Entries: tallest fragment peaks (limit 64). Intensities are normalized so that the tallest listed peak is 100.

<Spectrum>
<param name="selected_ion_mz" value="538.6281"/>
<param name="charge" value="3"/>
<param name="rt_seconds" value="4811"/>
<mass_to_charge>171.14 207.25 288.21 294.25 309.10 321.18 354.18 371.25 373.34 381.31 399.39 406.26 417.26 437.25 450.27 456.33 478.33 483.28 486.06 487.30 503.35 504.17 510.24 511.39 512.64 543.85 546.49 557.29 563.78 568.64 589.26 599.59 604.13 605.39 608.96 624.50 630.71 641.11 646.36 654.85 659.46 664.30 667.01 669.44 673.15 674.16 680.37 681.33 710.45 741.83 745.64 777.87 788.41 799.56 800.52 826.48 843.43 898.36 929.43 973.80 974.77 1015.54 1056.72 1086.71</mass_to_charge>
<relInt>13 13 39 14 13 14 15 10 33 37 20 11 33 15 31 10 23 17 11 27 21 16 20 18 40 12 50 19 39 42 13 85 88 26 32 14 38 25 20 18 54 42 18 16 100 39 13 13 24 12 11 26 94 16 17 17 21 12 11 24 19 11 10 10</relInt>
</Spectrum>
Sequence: [+27.9949]-LKEEIGKELEELR 70%; alternatively LK[+27.9949]EEIGKELEELR 20%
Source protein: Apolipoprotein A-IV (APOA4, P06727)
Interpreted peaks for the first candidate: 288.21 y2; 371.25 a3; 381.31 b3-H2O; 399.39 b3 or y3-H2O; 417.26 y3; 478.33 b8(2+) or y8-H2O(2+); 487.30 y8(2+); 510.24 b4-H2O; 543.85 y9(2+); 546.49 y4; 599.59 b10(2+); 654.85 b11-H2O(2+); 659.46 y5; 664.30 b11(2+); 673.15 y11(2+); 680.37 b6-H2O; 788.41 y6; 826.48 b7; 1086.71 y9

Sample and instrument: Sample: Homo sapiens. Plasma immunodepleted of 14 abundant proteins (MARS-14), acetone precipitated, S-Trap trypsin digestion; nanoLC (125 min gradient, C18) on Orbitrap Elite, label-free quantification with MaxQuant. Conditions of this sample: material: blood plasma, immunodepleted of 14 abundant proteins. Digestion was done with trypsin. Acquisition details: instrument LTQ Orbitrap Elite, fragmentation CID. Fragment masses are of low resolution, good to about 0.5 m/z.